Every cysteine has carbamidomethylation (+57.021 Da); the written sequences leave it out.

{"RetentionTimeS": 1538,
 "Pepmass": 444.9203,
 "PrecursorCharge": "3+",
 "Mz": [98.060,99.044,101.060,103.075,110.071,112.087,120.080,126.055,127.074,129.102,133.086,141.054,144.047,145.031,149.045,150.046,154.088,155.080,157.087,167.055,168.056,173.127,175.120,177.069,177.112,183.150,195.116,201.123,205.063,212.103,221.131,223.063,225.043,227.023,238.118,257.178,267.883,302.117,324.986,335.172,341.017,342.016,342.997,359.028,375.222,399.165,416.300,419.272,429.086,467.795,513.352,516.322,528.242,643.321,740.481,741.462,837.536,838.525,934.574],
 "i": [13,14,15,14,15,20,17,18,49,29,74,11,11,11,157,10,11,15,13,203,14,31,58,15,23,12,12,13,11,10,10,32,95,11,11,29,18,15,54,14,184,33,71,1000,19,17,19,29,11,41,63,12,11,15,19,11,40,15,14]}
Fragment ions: 175.12 = y1 +R, 416.30 = y3 +IK, 513.35 = y4 +P, 257.18 = y4++, 740.48 = y7 +GGL, 837.54 = y8 +P, 419.27 = y8++, 934.57 = y9 +P, 467.80 = y9++, 516.32 = y10++ +P, 205.06 = b2 +M[Oxidation]G, 302.12 = b3 +P, 399.17 = b4 +P, 238.12 = b3-CH4SO, 335.17 = b4-CH4SO, 643.32 = b8-CH4SO, 177.07 = a2, 112.09 = imm R-NH3
ID: M[Oxidation]GPPPPGGLPIKR
Chance of being right: 90%
PTMs: oxidation on M1
Formula: C60H101N17O15S
Theoretical neutral mass: 1331.7384 Da
Precursor mass error: +0.5 ppm
Matched intensity: 16%
Cleavages seen: 8 of 12
From protein: Capping protein inhibiting regulator of actin like (Cracdl, E9Q3M9)
Protein's organism: Mus musculus

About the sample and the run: The sample comes from Mus musculus. Recorded for this sample: material: cerebral cortex; genotype: 14-3-3θ S232D knock-in; sex: male; time: 3 months of age; extract: anti-14-3-3θ immunoprecipitation. The peptides come from proteins digested with trypsin. Fragmentation by HCD; spectra measured on LTQ Orbitrap Velos.